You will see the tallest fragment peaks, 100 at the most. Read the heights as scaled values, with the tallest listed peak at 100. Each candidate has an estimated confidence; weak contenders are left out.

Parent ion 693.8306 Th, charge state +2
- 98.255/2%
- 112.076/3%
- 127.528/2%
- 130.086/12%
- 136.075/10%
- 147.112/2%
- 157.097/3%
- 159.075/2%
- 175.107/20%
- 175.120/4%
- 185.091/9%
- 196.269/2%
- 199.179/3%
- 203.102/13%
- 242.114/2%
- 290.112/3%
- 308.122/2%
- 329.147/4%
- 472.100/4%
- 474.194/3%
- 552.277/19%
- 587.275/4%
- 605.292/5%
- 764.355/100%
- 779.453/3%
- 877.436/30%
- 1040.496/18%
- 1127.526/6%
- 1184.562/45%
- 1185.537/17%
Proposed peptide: TTGSYLPDTFER, secure, 99%
Formula: C61H91N15O22; Precursor error: +0.2 ppm; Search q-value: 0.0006; Neutral mass: 1385.647 Da; Order not fixed by the main ion series: P7-D8, T9-E11
Peak assignments:
ion	m/z
imm Y	136.075
internal TG	159.075
a2	175.107
y1	175.120
b2-H2O	185.091
b2	203.102
b3-H2O	242.114
internal GSY-H2O	290.112
internal GSY	308.122
b4-H2O	329.147
y4	552.277
b6-H2O	605.292
y6	764.355
y7	877.436
y8	1040.496
y9	1127.526
y10	1184.562

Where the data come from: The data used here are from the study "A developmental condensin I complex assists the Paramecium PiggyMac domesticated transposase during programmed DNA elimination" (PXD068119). The sample material stems from Paramecium tetraurelia. Protein digestion was performed with trypsin. Spectra were acquired on timsTOF Pro 2.